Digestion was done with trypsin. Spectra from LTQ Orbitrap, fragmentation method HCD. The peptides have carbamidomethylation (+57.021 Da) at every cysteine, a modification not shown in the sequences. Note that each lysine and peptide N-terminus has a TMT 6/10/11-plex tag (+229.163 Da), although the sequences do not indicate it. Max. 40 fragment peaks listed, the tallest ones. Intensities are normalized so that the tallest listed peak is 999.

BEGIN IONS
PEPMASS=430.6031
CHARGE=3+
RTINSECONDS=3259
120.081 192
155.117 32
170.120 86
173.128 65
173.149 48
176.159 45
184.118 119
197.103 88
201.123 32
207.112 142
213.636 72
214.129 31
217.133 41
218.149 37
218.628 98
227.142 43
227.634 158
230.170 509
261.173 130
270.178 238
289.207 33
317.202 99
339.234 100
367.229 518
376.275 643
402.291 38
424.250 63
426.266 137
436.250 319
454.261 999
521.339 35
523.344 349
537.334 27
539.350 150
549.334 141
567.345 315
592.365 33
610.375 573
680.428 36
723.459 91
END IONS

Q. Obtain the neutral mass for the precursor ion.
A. In daltons, 1288.787, from (m/z − 1.00728) × 3.

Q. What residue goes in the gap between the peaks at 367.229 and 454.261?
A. Delta = 87.032; match: serine (S) (residue mass 87.032).

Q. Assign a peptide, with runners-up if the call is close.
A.
1. HSLLSFK (confident, 99%)

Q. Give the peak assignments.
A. {"120.081": "imm(F)", "173.128": "internal SL-CO", "184.118": "b1 2+", "201.123": "internal SL", "218.628": "b2-H2O 2+", "227.634": "b2 2+", "230.170": "cleaved tag", "339.234": "a1", "367.229": "b1", "376.275": "y1", "426.266": "a2", "436.250": "b2-H2O", "454.261": "b2", "523.344": "y2", "539.350": "a3", "549.334": "b3-H2O", "567.345": "b3", "592.365": "y3-H2O", "610.375": "y3", "680.428": "b4", "723.459": "y4"}

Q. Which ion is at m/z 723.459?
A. The peak at m/z 723.459 comes from y4, that is, the last 4 residues (LSFK), charge 1+.

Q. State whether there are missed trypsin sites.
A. Zero missed sites.